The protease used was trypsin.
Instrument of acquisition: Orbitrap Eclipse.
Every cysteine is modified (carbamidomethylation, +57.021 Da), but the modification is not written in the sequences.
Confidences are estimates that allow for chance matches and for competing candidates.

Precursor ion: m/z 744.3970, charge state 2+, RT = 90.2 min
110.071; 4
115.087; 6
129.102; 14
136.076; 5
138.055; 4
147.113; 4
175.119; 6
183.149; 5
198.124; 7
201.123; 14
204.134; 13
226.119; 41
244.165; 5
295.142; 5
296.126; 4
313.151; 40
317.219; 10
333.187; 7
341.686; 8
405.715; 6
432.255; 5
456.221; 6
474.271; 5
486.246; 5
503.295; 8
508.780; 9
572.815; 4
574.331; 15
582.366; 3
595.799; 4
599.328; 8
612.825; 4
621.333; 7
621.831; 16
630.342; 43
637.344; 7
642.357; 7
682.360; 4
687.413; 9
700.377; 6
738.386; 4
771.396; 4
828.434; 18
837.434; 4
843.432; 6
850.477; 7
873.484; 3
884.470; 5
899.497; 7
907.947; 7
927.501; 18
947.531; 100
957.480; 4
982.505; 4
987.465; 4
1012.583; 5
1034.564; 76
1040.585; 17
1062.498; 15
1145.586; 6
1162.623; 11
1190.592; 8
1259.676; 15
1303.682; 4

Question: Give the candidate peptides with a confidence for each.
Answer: DLPQSPYLAAVTGR (prob. 0.99)

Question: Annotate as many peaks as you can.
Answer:
m/z 175.119: y1
m/z 333.187: y3
m/z 432.255: y4
m/z 503.295: y5
m/z 574.331: y6
m/z 687.413: y7
m/z 850.477: y8
m/z 947.531: y9
m/z 474.271: y9++
m/z 1034.564: y10
m/z 1162.623: y11
m/z 1259.676: y12
m/z 630.342: y12++
m/z 508.780: y10-H2O++
m/z 1145.586: y11-NH3
m/z 572.815: y11-H2O++
m/z 621.333: y12-H2O++
m/z 621.831: y12-NH3++
m/z 201.123: a2
m/z 198.124: int. PQ-CO
m/z 226.119: int. PQ
m/z 295.142: int. PQS-H2O
m/z 313.151: int. PQS
m/z 136.076: immonium Y
Another precursor seems to contribute: RGGTNLTQVLKDAESDEVLGK, 3+, precursor 744.06. Ions: y1 147.113, y2 204.134, y3 317.219, b5 486.246, b6 599.328, b7 700.377, b8 828.434, b9 927.501, b10 1040.585, y10 1062.498, y11 1190.592, y12 1303.682